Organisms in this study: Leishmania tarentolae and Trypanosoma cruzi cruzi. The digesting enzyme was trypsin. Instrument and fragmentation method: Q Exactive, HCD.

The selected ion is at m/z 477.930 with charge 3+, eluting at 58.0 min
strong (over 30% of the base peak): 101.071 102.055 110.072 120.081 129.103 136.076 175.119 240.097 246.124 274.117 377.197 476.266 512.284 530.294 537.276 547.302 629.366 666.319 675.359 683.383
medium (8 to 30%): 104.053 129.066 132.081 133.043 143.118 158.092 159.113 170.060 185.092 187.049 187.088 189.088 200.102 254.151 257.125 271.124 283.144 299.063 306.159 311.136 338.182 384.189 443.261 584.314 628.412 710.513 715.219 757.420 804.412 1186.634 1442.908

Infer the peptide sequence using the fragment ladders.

The precursor ion at m/z 477.930 carries charge 3+, so its neutral mass is 1430.768 Da.

From the C-terminus, the y series, with water plus one proton (19.018) as its origin:
y1 175.119: +156.101 = R
y2 306.159: +131.040 = M
y3 377.197: +71.038 = A
y4 476.266: +99.069 = V
y5 547.302: +71.036 = A
y6 675.359: +128.057 = Q
From the final y ion to the full peptide (MH+): 756.42 = an unassigned stretch

b ladder as read from the N-terminus, with a proton (1.007) as the base:
b? 443.261: +442.254 = an unassigned stretch
b? 530.294: +87.033 = S
b? 629.366: +99.072 = V
b? 757.420: +128.054 = Q

That gives {442.254}SVQQAVAMR; these steps do not settle the rest.

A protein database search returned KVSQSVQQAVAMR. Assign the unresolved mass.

- KVSQ: calculated 442.254, observed 442.254
Its calculated mass is 1430.766 Da, and the precursor gives 1430.768.

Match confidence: 99%
Fragment assignments: [(175.119, "y1 +R"), (306.159, "y2 +M"), (377.197, "y3 +A"), (476.266, "y4 +V"), (547.302, "y5 +A"), (675.359, "y6 +Q"), (338.182, "y6++"), (443.261, "b4"), (530.294, "b5 +S"), (629.366, "b6 +V"), (757.420, "b7 +Q"), (158.092, "y1-NH3"), (512.284, "b5-H2O"), (101.071, "imm. Q"), (104.053, "imm. M")]